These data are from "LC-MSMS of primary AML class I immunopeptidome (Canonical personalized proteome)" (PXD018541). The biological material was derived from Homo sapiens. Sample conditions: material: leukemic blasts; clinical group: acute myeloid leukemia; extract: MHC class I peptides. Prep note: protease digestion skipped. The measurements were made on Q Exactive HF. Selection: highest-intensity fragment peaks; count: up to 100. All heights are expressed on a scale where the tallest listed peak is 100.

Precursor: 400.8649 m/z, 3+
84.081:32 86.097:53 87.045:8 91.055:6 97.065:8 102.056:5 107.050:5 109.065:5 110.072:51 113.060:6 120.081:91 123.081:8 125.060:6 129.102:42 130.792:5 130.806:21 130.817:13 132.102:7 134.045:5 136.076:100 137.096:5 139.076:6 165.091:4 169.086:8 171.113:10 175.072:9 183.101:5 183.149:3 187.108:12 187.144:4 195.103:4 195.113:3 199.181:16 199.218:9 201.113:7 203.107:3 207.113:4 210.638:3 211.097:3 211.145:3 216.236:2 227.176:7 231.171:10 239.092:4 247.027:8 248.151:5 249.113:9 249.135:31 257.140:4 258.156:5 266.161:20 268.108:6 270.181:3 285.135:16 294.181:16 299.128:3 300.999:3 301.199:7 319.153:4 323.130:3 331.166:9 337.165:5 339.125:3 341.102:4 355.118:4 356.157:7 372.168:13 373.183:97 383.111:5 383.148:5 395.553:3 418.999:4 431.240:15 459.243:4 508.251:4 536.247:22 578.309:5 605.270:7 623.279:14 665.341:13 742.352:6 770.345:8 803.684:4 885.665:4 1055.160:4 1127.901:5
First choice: RTDYSFHKF
Assignment confidence: 99%
Calculated monoisotopic mass: 1199.5724 Da
Share of listed intensity explained: 53%
Bond coverage: 6 of 8
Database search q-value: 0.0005
Organism: Homo sapiens
Stretches of unproven order: R1-T2, K8-F9
Ions assigned: y2 = 294.181 | y3 = 431.240 | y4 = 578.309 | y5 = 665.341 | b2 = 258.156 | b3 = 373.183 | b4 = 536.247 | b5 = 623.279 | b6 = 770.345 | b3-NH3 = 356.157 | b5-H2O = 605.270 | a4 = 508.251 | a6 = 742.352 | int. FH-CO = 257.140 | int. HK = 266.161 | int. FH = 285.135 | int. SFH = 372.168 | imm. K-NH3 = 84.081 | imm. H = 110.072 | imm. F = 120.081 | imm. Y = 136.076